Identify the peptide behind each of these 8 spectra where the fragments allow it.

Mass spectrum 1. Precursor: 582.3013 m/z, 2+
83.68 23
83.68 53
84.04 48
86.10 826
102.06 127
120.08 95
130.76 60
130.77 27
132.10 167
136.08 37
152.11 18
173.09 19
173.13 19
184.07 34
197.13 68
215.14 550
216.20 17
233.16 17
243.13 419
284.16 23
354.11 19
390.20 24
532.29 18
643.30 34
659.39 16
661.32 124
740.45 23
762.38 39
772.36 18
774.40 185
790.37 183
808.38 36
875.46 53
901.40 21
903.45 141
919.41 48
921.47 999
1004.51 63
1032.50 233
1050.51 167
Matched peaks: 84.04 -> immonium E-H2O, 86.10 -> immonium L/I, 102.06 -> immonium E, 120.08 -> immonium F, 132.10 -> y1+, 215.14 -> a2+, 243.13 -> b2+, 390.20 -> b3+, 532.29 -> int FLRD, 643.30 -> y5-H2O+, 659.39 -> b5+, 661.32 -> y5+, 875.46 -> a7+, 903.45 -> b7+, 921.47 -> y7+, 1004.51 -> a8+, 1032.50 -> b8+, 1050.51 -> y8+
Peptide: LEFLRDEEL
Match confidence: high

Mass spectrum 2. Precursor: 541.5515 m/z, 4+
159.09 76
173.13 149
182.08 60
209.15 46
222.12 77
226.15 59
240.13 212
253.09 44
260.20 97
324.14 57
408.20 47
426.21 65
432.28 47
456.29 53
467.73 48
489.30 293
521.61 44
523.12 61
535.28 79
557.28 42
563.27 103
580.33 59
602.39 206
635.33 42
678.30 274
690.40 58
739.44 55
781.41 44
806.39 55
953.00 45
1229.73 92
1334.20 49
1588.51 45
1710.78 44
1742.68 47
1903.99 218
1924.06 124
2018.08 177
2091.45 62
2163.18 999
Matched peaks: 159.09 -> immonium W, 222.12 -> b2-H2O+, 240.13 -> b2+, 253.09 -> int HD, 260.20 -> y2+, 324.14 -> int WH, 408.20 -> b3-H2O+, 426.21 -> b3+, 432.28 -> y4+, 467.73 -> b7++, 489.30 -> y5+, 535.28 -> a4+, 563.27 -> b4+, 602.39 -> y6+, 635.33 -> b16+++, 678.30 -> b5+, 739.44 -> y7+, 781.41 -> b12++, 806.39 -> b6+, 1229.73 -> y11+, 1903.99 -> b16+, 1924.06 -> y16+, 2163.18 -> prec+
Peptide: [-17.0265]-QKWHDKQYKKAHLGTALK
Match confidence: high

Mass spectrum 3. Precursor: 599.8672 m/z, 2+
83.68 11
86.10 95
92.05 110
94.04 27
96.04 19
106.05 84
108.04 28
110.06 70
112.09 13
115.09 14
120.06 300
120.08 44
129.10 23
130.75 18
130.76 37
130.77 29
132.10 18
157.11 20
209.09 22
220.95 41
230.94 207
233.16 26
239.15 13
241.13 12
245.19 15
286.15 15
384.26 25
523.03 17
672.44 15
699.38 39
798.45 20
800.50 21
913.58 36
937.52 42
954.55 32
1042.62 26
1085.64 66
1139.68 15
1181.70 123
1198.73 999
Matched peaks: 86.10 -> immonium L/I, 112.09 -> immonium R-NH3, 132.10 -> y1+, 245.19 -> y2+, 286.15 -> b2+, 384.26 -> y3-NH3+, 672.44 -> y6+, 699.38 -> b6+, 798.45 -> b7+, 800.50 -> y7+, 913.58 -> y8+, 937.52 -> b8-NH3+, 954.55 -> b8+, 1042.62 -> y9+, 1198.73 -> prec+
Peptide: REIQTAVRLL
Match confidence: fairly high

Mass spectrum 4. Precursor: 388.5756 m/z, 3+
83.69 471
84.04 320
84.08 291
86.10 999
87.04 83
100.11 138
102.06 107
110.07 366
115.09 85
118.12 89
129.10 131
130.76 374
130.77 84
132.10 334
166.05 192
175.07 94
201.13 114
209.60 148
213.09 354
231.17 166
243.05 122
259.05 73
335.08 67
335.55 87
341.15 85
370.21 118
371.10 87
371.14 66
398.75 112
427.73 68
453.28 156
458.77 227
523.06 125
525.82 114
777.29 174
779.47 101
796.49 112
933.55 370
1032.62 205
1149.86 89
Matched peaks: 84.04 -> immonium Q-NH3, 84.08 -> immonium K-NH3, 86.10 -> immonium L/I, 110.07 -> immonium H, 132.10 -> y1+, 231.17 -> y2+, 398.75 -> b6++, 458.77 -> b7-NH3++, 779.47 -> b6-NH3+, 796.49 -> b6+, 933.55 -> b7+, 1032.62 -> b8+
Peptide: KRVQQRHVL
Match confidence: fairly high

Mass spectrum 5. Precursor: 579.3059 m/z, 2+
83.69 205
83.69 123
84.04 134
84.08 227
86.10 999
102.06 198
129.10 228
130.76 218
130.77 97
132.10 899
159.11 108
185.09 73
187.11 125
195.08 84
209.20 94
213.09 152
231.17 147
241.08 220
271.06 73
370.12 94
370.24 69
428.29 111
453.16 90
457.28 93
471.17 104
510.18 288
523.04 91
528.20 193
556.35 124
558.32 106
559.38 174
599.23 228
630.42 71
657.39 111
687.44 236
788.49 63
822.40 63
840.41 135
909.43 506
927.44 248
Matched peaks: 84.04 -> a1+, 84.08 -> immonium K-NH3, 86.10 -> immonium L/I, 102.06 -> immonium E, 132.10 -> y1+, 159.11 -> int SV-CO, 187.11 -> int SV, 213.09 -> a2+, 231.17 -> y2+, 241.08 -> b2+, 370.12 -> b3+, 370.24 -> int GAKI, 428.29 -> int KISV, 453.16 -> b4-H2O+, 471.17 -> b4+, 510.18 -> b5-H2O+, 528.20 -> b5+, 559.38 -> y5+, 599.23 -> b6+, 630.42 -> y6+, 687.44 -> y7+, 788.49 -> y8+, 822.40 -> b8-H2O+, 840.41 -> b8+, 909.43 -> b9-H2O+, 927.44 -> b9+
Peptide: [-17.0265]-QEETGAKISVL
Match confidence: high

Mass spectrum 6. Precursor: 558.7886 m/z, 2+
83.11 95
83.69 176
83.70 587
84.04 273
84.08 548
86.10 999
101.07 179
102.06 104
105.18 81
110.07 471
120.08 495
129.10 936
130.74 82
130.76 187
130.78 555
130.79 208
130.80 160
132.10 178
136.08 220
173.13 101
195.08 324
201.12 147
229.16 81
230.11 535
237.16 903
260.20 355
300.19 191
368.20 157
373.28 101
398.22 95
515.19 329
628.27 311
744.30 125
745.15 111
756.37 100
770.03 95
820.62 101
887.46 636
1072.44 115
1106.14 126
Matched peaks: 84.04 -> immonium Q-NH3, 84.08 -> immonium K-NH3, 86.10 -> immonium L/I, 101.07 -> immonium Q, 110.07 -> immonium H, 120.08 -> immonium F, 132.10 -> y1+, 230.11 -> b2+, 260.20 -> y2+, 373.28 -> y3+, 398.22 -> int FHL, 515.19 -> int DDFH, 744.30 -> b6+, 887.46 -> y7+
Peptide: TQDDFHLKI
Match confidence: high

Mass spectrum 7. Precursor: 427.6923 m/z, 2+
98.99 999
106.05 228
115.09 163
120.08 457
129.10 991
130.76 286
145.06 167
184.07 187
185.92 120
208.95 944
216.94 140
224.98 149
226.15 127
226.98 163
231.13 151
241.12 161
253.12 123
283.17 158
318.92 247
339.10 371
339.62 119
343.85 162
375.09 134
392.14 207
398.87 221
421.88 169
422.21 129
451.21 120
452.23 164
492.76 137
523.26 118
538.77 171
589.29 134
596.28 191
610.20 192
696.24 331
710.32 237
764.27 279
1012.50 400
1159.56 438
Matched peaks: 145.06 -> b2+, 184.07 -> b3-H2O+, 452.23 -> y4+, 596.28 -> y6+, 710.32 -> y8+
Peptide: GSGGGSGGRY
Match confidence: low
Other contenders: SGGGSGGRYG, very low
Different peptides fit this precursor.

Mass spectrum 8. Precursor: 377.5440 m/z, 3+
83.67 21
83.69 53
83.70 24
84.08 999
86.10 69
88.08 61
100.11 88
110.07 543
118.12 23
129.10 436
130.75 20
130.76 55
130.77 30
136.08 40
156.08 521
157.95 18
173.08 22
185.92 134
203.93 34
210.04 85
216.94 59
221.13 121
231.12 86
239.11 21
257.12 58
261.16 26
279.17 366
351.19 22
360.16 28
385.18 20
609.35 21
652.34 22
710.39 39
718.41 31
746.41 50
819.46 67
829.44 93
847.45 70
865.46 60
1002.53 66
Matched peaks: 84.08 -> immonium K-NH3, 86.10 -> immonium L/I, 110.07 -> immonium H, 156.08 -> y1+, 239.11 -> y2-H2O+, 257.12 -> y2+, 351.19 -> int HGR, 385.18 -> y4+, 652.34 -> y7+, 847.45 -> y9-H2O+, 865.46 -> y9+, 1002.53 -> y10+
Peptide: KHGRPGIGATH
Match confidence: high

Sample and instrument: Sample: Homo sapiens. About 98 million thawed leukemic blasts were snap-frozen. MHC class I peptides were immunopurified and analysed by label-free LC-MS/MS on a Q Exactive HF, mostly in two technical replicates per sample. Protease digestion: not performed. Instrument used: Q Exactive HF.